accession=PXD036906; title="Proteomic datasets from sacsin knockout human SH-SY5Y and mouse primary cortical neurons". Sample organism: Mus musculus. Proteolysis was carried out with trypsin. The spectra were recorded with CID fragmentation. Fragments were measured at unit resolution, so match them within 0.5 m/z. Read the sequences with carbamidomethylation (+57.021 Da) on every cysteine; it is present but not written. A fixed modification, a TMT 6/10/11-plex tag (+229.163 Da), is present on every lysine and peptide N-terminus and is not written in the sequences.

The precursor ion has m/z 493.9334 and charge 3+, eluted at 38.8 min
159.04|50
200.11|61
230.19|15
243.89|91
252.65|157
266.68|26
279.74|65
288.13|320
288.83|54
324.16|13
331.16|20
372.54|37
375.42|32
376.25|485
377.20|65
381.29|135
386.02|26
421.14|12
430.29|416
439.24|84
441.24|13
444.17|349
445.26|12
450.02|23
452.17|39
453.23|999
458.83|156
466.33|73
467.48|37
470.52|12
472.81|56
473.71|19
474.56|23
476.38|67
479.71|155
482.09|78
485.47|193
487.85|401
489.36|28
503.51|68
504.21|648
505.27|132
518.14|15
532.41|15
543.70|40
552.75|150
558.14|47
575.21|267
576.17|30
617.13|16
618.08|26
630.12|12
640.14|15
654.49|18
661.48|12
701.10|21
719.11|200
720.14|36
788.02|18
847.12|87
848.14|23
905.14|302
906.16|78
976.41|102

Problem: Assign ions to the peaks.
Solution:
ion	m/z
y(1)	376.25
y(2)	504.21
y(2)++	252.65
y(3)	575.21
y(3)++	288.13
y(4)++	381.29
b(4)	618.08
b(5)	719.11
b(6)	905.14
b(6)++	453.23
b(7)	976.41
b(8)++	552.75
b(6)-H2O++	444.17
b(7)-H2O++	479.71
b(8)-H2O++	543.70
prec-H2O+++	487.85
imm. W	159.04
y(1) iso1	377.20
y(2) iso1	505.27
y(3) iso1	576.17
b(5) iso1	720.14
b(6) iso1	906.16

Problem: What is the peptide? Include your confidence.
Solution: GTDDTWAQK (0.99)

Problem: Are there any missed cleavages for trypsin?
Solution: Missed sites: 0.

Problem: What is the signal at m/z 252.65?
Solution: Peak m/z 252.65 -> y(2)++: the last 2 residues (QK), charge 2+.

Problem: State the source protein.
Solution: Unconventional myosin-Va (Myo5a, Q99104), residues 518 to 526.

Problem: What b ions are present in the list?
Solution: b4, b5, b6, b7 and b8.